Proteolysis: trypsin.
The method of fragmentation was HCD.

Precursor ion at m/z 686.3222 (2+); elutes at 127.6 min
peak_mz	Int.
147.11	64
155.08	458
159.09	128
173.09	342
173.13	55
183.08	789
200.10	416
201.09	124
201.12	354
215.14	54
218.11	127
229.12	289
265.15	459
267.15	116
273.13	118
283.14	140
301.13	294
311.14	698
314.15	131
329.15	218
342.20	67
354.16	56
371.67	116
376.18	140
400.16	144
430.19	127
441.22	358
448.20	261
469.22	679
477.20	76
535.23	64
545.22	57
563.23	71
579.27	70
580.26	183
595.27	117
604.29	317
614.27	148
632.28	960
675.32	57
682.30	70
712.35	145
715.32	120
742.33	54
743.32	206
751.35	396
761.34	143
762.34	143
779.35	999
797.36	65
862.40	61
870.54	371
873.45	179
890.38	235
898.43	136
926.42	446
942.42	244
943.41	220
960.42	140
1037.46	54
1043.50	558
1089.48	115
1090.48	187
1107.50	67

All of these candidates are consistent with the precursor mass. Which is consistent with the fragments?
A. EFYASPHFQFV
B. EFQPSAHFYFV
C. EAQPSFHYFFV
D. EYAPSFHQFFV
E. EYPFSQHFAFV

C (EAQPSFHYFFV). Ion types: b and y; matched: 2 for A, 4 for B, 8 for C, 3 for D and 2 for E.

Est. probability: 99%
Assignments:
265.15  y2+
712.35  y5+
1043.50  y8+
201.09  b2+
329.15  b3+
797.36  b7+
960.42  b8+
1107.50  b9+
183.08  b2-H2O+
311.14  b3-H2O+
779.35  b7-H2O+
942.42  b8-H2O+
943.41  b8-NH3+
1089.48  b9-H2O+
1090.48  b9-NH3+
173.09  a2+
448.20  int(FHY)
469.22  int(PSFH)
535.23  int(SFHY)
595.27  int(FHYF)
632.28  int(PSFHY)